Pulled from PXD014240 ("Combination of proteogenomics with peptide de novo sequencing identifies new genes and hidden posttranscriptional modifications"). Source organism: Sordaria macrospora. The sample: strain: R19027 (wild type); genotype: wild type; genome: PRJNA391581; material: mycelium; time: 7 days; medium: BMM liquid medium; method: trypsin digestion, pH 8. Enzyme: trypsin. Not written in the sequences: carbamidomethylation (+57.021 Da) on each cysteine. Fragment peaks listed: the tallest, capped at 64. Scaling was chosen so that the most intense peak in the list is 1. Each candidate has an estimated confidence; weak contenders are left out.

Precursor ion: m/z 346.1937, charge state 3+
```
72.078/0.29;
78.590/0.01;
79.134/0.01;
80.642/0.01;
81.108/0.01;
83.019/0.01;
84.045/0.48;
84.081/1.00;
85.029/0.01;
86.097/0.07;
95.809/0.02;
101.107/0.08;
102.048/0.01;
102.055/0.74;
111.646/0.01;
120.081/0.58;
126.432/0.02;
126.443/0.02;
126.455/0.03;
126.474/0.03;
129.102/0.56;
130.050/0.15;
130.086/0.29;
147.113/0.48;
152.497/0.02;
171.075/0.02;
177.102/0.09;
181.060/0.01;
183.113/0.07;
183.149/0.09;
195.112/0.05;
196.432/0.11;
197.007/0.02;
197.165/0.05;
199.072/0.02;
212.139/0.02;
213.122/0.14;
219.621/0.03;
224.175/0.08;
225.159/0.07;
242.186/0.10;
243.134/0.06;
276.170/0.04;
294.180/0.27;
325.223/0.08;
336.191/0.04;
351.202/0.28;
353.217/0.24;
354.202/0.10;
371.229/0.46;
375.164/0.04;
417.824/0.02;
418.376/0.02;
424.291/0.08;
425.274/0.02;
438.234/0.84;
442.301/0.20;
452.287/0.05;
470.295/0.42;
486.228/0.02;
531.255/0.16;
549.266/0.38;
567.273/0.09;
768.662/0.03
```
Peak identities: 147.11 y1 +K | 294.18 y2 +F | 351.20 y3 +G | 438.23 y4 +S | 219.62 y4(2+) | 567.27 y5 +E | 242.19 b2 +KL | 371.23 b3 +E | 470.30 b4 +V | 129.10 y1-18 | 130.09 y1-17 | 276.17 y2-18 | 549.27 y5-18 | 224.18 b2-18 | 225.16 b2-17 | 353.22 b3-18 | 354.20 b3-17 | 452.29 b4-18 | 101.11 a1 | 442.30 a4 | 243.13 int LE | 84.05 E-18 immonium | 84.08 K-17 immonium | 86.10 L/I immonium | 102.06 E immonium | 120.08 F immonium
Likeliest peptide: KLEVESGFK, 99%
Modifications: none | Formula: C47H77N11O15 | Precursor mass error: -0.8 ppm | Share of listed intensity explained: 81% | Bond coverage: 7 of 8 | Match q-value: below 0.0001 | Protein match: Casein kinase II subunit beta (SMACR_04262, A0A8S8ZTH6) | Protein's organism: Sordaria macrospora | Observed mass: 1035.559 Da | Residues whose order the peaks leave open: K1-L2